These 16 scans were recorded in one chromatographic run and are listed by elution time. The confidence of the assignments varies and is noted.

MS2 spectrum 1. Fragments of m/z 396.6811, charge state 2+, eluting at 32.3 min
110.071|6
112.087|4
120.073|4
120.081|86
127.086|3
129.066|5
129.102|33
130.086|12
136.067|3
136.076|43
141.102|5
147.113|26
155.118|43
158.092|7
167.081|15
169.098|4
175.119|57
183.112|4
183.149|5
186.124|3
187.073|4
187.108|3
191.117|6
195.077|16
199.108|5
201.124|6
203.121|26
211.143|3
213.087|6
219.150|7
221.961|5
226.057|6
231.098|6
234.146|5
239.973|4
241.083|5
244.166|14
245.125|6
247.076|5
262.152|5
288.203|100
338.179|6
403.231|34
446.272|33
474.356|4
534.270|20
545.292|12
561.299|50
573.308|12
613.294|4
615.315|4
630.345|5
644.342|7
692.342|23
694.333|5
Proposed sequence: not identified
Measured neutral mass: 791.348 Da

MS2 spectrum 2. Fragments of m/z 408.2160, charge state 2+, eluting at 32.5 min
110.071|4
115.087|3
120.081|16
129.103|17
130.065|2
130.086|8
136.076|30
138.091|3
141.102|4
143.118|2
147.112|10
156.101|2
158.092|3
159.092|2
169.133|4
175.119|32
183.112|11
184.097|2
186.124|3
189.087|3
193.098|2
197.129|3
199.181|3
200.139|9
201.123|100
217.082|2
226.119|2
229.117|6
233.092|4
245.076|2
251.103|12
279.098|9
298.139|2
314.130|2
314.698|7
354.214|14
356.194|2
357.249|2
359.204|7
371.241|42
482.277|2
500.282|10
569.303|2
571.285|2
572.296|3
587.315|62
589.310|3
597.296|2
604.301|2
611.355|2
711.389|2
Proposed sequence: DLSEPVR
P(correct): 0.80
Competing matches: something else [0.20]
Measured neutral mass: 814.417 Da
Explained peaks:
- 158.092: y1-NH3
- 169.133: internal PV-CO
- 175.119: y1
- 189.087: internal SE-CO
- 197.129: internal PV
- 201.123: a2
- 217.082: internal SE
- 229.117: b2
- 298.139: b3-H2O
- 354.214: y3-NH3
- 371.241: y3
- 482.277: y4-H2O
- 500.282: y4
- 569.303: y5-H2O
- 587.315: y5

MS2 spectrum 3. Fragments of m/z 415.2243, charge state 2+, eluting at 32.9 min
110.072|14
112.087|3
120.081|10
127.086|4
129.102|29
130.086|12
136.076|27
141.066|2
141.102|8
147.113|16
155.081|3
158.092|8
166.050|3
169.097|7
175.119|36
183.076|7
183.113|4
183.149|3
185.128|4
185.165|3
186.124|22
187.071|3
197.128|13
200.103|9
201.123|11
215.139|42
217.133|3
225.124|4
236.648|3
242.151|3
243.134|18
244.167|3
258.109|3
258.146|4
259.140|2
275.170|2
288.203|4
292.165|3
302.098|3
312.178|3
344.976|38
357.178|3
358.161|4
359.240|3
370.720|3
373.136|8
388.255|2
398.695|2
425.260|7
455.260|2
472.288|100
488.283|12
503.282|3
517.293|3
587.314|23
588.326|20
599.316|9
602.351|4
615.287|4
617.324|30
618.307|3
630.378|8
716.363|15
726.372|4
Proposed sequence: LEDPVTR
P(correct): 0.35
Competing matches: something else [0.65]
Measured neutral mass: 828.434 Da
Explained peaks:
- 112.087: imm. R-NH3
- 158.092: y1-NH3
- 175.119: y1
- 215.139: a2
- 225.124: b2-H2O
- 236.648: y4++
- 243.134: b2
- 259.140: y2-NH3
- 358.161: b3
- 455.260: y4-NH3
- 472.288: y4
- 587.314: y5
- 716.363: y6

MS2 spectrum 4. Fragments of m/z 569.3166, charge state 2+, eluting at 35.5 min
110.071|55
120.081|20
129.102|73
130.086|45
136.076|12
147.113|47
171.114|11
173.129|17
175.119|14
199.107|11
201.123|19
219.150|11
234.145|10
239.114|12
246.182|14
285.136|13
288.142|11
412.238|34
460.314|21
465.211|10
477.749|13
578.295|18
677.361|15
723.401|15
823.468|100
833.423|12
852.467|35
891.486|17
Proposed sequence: LSNPEHTLVK
P(correct): 0.90
Competing matches: n/a
Calculated mass: 1136.6190 Da
Share of listed intensity explained: 70%
Protein match: Uncharacterized protein (A0A3Q7F1H5)
Measured neutral mass: 1136.619 Da
Explained peaks:
- 110.071: imm. H
- 129.102: y1-H2O
- 130.086: y1-NH3
- 147.113: y1
- 173.129: a2
- 201.123: b2
- 239.114: internal HT
- 246.182: y2
- 412.238: y7++
- 460.314: y4
- 465.211: internal PEHT
- 578.295: internal PEHTL
- 677.361: internal PEHTLV
- 823.468: y7

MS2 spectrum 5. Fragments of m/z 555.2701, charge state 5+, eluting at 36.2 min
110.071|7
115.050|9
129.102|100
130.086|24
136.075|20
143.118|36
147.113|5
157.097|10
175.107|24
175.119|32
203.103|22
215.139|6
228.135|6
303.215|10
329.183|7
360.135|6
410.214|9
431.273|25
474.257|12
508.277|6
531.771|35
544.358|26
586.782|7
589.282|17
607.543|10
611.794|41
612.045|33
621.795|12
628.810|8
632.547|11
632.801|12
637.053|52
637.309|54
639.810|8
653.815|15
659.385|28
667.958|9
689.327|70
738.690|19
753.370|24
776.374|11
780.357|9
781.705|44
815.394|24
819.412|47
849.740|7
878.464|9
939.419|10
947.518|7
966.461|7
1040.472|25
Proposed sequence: no reliable match
Measured neutral mass: 2771.314 Da

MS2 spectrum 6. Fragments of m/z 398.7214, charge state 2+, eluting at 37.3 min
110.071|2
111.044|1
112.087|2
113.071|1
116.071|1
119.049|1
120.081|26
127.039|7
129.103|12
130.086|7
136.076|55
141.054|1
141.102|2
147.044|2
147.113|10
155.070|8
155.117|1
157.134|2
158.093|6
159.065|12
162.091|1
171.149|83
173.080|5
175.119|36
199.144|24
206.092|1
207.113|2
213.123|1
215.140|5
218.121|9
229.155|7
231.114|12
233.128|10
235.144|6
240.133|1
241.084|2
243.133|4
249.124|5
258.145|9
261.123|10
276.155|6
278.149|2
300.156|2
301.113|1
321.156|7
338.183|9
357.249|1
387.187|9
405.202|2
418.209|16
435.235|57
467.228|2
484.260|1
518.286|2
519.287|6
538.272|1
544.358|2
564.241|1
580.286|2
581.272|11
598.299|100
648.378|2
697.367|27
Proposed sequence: no peptide assigned
Measured neutral mass: 795.428 Da

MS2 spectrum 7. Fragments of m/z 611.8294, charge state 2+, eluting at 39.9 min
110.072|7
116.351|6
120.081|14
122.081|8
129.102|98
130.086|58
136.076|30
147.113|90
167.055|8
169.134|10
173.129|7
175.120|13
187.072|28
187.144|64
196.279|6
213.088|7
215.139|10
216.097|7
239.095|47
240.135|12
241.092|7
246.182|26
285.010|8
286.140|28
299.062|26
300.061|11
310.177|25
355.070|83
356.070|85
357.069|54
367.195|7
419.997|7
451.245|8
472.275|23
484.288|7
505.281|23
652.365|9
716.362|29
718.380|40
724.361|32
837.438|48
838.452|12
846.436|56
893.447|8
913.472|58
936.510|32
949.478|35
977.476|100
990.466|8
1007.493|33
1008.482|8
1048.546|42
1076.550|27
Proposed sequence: unassigned
Measured neutral mass: 1221.644 Da

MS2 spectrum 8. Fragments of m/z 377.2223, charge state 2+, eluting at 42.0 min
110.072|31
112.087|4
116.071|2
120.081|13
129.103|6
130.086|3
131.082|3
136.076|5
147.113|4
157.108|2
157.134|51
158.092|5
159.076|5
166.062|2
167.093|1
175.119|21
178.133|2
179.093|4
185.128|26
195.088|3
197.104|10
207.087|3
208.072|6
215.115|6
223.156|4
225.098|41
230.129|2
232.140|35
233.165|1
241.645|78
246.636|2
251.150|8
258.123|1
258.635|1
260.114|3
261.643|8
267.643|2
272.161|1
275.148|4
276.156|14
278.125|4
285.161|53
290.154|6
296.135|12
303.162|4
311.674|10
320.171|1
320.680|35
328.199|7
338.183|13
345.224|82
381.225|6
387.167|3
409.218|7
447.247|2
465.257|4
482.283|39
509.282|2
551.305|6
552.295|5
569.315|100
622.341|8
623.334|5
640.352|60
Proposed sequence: LHSAVAR
P(correct): 0.35
Competing matches: something else [0.65]
Measured neutral mass: 752.430 Da
Explained peaks:
- 110.072: imm. H
- 112.087: imm. R-NH3
- 157.108: y1-H2O
- 158.092: y1-NH3
- 175.119: y1
- 223.156: a2
- 251.150: b2
- 278.125: internal HSA-H2O
- 296.135: internal HSA
- 311.674: y6-H2O++
- 320.171: b3-H2O
- 320.680: y6++
- 328.199: y3-NH3
- 338.183: b3
- 345.224: y3
- 381.225: a4
- 409.218: b4
- 622.341: y6-H2O
- 640.352: y6

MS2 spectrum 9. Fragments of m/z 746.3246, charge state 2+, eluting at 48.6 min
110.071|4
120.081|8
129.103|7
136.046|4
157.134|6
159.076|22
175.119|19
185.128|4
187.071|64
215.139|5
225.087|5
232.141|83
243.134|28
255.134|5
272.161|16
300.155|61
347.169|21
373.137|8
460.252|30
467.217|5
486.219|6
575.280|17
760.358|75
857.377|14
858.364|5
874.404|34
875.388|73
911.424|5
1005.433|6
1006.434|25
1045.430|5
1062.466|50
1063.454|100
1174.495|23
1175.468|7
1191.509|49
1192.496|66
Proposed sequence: no reliable match
Measured neutral mass: 1490.635 Da

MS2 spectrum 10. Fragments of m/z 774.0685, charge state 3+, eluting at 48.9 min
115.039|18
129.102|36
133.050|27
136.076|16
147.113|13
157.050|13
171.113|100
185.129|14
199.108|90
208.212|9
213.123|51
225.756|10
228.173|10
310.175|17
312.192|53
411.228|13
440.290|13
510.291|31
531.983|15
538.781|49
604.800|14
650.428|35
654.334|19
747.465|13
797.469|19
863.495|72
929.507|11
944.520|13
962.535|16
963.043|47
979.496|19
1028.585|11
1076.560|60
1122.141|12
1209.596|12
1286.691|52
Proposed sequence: no peptide assigned
Measured neutral mass: 2319.184 Da

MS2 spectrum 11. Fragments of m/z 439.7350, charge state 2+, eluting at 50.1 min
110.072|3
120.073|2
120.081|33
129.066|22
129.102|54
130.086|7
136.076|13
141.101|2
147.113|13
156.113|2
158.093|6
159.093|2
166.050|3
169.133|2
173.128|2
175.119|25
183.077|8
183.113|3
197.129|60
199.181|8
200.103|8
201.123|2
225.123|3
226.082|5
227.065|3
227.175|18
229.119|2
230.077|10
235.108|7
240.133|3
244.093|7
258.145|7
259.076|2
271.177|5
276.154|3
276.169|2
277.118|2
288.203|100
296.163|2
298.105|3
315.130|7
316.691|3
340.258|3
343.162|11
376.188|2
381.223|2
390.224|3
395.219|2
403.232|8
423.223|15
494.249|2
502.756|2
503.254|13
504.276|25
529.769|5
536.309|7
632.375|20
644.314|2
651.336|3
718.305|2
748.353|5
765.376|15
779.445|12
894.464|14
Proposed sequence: no peptide assigned
Measured neutral mass: 877.455 Da

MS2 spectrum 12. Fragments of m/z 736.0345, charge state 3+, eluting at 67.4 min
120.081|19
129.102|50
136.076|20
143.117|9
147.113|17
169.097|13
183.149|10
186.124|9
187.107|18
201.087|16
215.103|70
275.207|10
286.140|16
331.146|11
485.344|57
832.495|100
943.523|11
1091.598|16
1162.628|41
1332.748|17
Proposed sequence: no reliable match
Measured neutral mass: 2205.082 Da

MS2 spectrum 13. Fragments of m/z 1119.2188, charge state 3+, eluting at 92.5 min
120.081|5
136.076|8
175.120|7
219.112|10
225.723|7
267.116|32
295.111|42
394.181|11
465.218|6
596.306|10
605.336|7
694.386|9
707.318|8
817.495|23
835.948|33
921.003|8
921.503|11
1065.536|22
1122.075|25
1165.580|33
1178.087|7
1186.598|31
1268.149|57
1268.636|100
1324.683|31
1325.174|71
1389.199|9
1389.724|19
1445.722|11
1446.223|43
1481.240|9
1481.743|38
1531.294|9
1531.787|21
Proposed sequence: unidentified
Measured neutral mass: 3354.635 Da

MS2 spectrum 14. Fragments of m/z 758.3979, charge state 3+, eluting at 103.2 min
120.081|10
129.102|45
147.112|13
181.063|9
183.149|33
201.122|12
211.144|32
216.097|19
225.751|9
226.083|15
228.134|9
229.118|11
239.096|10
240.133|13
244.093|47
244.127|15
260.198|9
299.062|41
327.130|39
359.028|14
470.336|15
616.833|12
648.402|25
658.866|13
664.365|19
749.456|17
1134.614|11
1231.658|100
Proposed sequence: NETVDLEKIPIEEVFEQLK
P(correct): 0.90
Competing matches: n/a
Calculated mass: 2272.1838 Da
Share of listed intensity explained: 67%
Protein match: Plasma membrane ATPase (LHA4, Q96578)
Measured neutral mass: 2272.172 Da
Explained peaks:
- 120.081: imm. F
- 129.102: y1-H2O
- 147.112: y1
- 183.149: internal IP-CO
- 201.122: internal TV
- 211.144: internal IP
- 216.097: a2
- 226.083: b2-H2O
- 229.118: internal DL
- 244.093: b2
- 260.198: y2
- 327.130: b3-H2O
- 664.365: y5
- 1134.614: y9
- 1231.658: y10

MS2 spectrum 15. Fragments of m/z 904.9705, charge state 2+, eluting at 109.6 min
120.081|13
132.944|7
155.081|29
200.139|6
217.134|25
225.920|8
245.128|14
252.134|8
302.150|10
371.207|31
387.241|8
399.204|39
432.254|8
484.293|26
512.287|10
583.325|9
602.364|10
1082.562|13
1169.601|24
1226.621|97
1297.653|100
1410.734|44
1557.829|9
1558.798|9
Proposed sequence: no confident match
Measured neutral mass: 1807.926 Da

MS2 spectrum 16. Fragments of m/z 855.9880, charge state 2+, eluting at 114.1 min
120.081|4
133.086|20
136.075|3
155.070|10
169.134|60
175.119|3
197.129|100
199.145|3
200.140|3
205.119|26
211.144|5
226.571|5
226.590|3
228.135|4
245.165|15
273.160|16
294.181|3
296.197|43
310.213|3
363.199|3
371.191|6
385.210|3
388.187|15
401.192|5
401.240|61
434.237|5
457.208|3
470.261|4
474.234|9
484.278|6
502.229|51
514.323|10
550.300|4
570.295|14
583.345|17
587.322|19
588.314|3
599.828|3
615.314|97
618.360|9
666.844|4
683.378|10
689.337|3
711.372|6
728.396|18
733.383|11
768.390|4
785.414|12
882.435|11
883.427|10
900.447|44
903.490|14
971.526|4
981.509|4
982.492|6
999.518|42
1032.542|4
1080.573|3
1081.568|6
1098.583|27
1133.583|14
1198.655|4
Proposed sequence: no reliable match
Measured neutral mass: 1709.961 Da
A peptide near this m/z would explain some peaks: VPITLLEYSMNAVTEGIDAIASTR, 3+, precursor 855.45. Ions: y1 175.119, b2 197.129, b3 310.213, y3 363.199, y4 434.237, y6 618.360, y7 733.383, y9 903.490, y11 1133.583

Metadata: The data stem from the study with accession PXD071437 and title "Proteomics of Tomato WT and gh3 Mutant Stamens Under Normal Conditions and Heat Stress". Biological source: Solanum lycopersicum. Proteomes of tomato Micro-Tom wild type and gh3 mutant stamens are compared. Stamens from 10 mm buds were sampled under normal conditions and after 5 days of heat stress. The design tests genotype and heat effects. The sample: strain: Micro-Tom; material: stamens from 10 mm floral buds. Proteins were subjected to digestion with trypsin. MS/MS acquired on Q Exactive.